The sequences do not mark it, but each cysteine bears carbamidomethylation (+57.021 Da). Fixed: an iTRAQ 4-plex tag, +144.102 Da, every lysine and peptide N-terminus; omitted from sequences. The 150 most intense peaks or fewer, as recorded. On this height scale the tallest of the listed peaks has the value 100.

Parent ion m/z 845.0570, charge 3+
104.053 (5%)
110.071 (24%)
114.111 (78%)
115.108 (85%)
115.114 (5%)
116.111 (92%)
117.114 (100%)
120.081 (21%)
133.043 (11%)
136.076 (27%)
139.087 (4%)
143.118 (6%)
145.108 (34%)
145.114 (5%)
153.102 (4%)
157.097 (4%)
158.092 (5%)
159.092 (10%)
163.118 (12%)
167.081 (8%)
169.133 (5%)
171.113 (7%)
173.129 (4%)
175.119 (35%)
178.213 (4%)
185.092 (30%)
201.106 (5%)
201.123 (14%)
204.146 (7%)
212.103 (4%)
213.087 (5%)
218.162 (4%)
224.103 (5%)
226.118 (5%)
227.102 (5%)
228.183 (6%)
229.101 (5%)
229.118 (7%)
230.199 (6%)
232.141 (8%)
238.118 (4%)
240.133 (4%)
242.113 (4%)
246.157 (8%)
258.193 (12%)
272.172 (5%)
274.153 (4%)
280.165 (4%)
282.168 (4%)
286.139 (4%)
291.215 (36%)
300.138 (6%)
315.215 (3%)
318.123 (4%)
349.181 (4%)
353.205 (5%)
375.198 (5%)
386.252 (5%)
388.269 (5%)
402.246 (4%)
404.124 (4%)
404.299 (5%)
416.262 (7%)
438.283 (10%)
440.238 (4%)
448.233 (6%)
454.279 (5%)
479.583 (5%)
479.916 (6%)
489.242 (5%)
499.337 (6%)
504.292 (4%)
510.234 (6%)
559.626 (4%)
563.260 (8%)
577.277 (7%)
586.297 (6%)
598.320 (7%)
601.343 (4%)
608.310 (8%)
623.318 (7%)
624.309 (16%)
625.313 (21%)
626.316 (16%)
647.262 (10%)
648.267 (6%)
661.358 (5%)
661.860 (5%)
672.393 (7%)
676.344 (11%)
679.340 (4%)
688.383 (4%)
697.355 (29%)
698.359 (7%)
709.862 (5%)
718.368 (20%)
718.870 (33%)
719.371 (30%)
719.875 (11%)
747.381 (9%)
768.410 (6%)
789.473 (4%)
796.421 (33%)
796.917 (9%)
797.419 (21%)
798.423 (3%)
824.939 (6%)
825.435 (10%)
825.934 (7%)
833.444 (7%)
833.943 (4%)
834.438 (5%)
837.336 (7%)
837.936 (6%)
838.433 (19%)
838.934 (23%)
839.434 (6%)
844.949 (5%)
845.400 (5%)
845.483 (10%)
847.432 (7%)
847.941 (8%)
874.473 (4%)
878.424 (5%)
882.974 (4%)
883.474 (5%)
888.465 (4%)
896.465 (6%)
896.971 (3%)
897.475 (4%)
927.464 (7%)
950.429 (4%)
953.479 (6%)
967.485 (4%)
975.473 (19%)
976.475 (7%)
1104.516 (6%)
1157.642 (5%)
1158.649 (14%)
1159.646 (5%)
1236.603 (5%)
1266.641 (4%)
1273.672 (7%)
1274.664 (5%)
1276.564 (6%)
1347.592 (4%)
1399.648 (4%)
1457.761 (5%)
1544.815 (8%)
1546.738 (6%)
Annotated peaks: 175.12 y1 +R, 448.23 y3 +LC, 577.28 y4 +E, 676.34 y5 +V, 747.38 y6 +A, 878.42 y7 +M, 975.47 y8 +P, 1104.52 y9 +E, 1276.56 y11 +GD, 1347.59 y12 +A, 282.17 b1 +H, 353.21 b2 +A, 440.24 b3 +S, 697.36 b5 +WA, 349.18 b5^2, 796.42 b6 +V, 927.46 b7 +M, 158.09 y1-17, 318.12 y2-17, 608.31 b4-18, 679.34 b5-18, 300.14 internal-PMA, 404.12 internal-CAGD, 104.05 imm M, 110.07 imm H, 133.04 imm C(cam), 159.09 imm W, 145.11 whole tag, 114.11 reporter, 115.11 reporter, 115.11 reporter, 116.11 reporter, 117.11 reporter, 698.36 b5 iso1, 797.42 b6 iso1, 798.42 b6 iso2, 976.48 y8 iso1
Ranking:
1. HASWAVMVCAGDEPMAVELCR - confident, 99%
Chemical formula: C104[13C]3H169N30[15N]O32S4
Precursor error: -0.5 ppm
Share of listed intensity explained: 44%
Backbone bonds with an ion: 16 of 20
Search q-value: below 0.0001
Precursor neutral mass: 2532.149 Da
Order taken from the database: W4-A5, V8-C9, G11-D12, L19-C20

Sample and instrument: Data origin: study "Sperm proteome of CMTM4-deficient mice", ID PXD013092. Taxonomy: Mus musculus. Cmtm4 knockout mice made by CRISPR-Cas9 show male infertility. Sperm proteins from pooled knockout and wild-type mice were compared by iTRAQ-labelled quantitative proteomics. Experimental condition: material: sperm; itraq mix: Cmtm4 knockout and wild type. The digestion used trypsin. The data come from Q Exactive.